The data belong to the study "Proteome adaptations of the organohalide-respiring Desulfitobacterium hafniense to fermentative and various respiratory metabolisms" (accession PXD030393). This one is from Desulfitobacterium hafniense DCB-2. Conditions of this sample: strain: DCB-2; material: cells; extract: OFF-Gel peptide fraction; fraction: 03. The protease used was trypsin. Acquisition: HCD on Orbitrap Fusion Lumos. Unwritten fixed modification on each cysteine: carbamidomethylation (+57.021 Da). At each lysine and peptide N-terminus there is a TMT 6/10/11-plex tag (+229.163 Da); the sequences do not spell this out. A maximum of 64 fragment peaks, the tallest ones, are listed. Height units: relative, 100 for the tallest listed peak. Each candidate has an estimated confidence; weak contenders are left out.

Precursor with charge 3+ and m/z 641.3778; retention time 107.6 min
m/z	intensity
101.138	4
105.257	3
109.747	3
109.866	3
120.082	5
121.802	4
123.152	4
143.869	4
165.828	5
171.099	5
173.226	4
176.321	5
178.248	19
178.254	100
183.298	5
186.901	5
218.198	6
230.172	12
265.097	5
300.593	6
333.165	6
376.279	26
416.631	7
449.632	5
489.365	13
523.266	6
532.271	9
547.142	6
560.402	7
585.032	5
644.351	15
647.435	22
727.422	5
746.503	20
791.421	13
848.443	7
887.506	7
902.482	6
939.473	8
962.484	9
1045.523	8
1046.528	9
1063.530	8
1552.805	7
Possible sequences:
* EVGEFGNTIVSALK (firm, 99%)
Molecular formula: C81[13C]8H146N18[15N]2O26
Calculated mass: 1921.0926 Da
Precursor mass error: +9.8 ppm
Explained intensity: 40%
Protein match: Urocanate reductase (Dhaf_3960, B8FSI5)
Taxon: Desulfitobacterium hafniense
Assigned peaks: {"y1": 376.279, "y2": 489.365, "y3": 560.402, "y4": 647.435, "y5": 746.503, "b4": 644.351, "b5": 791.421, "b6": 848.443, "b7": 962.484, "b8": 1063.530, "b8-H2O": 1045.523, "imm. F": 120.082, "tag ion": 230.172, "b8-H2O iso1": 1046.528}